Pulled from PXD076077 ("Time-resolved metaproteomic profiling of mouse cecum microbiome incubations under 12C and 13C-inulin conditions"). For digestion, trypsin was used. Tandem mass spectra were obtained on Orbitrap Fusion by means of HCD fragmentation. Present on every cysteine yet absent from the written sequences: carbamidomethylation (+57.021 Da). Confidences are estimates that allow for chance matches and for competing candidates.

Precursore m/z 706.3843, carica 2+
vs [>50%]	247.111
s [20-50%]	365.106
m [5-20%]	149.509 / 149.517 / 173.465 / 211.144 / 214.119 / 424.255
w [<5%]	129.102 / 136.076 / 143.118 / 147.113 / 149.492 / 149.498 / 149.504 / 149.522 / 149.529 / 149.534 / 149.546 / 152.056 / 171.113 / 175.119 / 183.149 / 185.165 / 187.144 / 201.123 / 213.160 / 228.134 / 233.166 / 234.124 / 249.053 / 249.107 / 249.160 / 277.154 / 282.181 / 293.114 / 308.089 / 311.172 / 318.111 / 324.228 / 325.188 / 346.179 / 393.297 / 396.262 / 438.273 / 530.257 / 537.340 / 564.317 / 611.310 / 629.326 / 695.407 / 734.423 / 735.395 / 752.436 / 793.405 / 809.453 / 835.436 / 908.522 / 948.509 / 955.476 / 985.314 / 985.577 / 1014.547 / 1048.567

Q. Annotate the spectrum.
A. 247.111 is y2, 346.179 is y3, 214.119 is b2, 311.172 is b3, 424.255 is b4, 537.340 is b5, 752.436 is b8, 809.453 is b9, 908.522 is b10, 734.423 is b8-H2O, 396.262 is a4, 143.118 is int. IG-CO, 171.113 is int. IG, 183.149 is int. PL-CO, 211.144 is int. PL, 228.134 is int. AGV, 324.228 is int. PLI, 325.188 is int. NPL, 438.273 is int. NPLI

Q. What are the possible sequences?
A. VNPLIGSAGVSAVPM - 99%

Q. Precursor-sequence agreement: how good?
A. Since the calculated m/z is 706.3843, the error works out to 0.0 ppm.